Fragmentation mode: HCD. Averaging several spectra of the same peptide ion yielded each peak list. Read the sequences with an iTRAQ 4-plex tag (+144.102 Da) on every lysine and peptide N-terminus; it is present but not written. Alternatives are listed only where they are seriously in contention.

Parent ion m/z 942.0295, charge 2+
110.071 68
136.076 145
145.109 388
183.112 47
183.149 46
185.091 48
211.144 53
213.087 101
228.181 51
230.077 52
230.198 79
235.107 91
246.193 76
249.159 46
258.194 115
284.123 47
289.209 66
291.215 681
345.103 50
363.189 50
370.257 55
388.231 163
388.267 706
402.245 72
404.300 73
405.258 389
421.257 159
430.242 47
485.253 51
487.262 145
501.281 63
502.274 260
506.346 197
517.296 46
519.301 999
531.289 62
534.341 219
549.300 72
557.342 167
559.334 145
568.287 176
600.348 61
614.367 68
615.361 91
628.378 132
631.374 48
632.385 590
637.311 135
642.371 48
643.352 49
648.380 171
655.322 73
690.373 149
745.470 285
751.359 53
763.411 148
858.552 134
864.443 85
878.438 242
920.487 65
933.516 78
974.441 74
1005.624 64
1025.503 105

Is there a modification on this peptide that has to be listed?
No, none.

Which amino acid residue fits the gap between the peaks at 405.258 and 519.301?
The separation is 114.043, consistent with asparagine (N) at residue mass 114.043.

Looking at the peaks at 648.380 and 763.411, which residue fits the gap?
Spacing 115.031 -> aspartate (D), residue mass 115.027.

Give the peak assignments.
Imm-Y = 136.076; intact tag = 145.109; int ND = 230.077; a1 = 230.198; b1 = 258.194; y1 = 291.215; int NDD = 345.103; y2-NH3 = 388.231; y2 = 405.258; b2 = 421.257; y3-NH3 = 502.274; a3 = 506.346; y3 = 519.301; b3 = 534.341; y4-H2O = 614.367; y4-NH3 = 615.361; y4 = 632.385; b4 = 648.380; y5 = 745.470; b5 = 763.411; y6 = 858.552; b6 = 878.438; prec-NH3^2 = 933.516; y7 = 1005.624; b7 = 1025.503

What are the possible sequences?
LYINDDFLLINNK
Match confidence: very strong

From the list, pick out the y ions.
y1, y2, y3, y4, y5, y6 and y7.

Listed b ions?
b1, b2, b3, b4, b5, b6 and b7.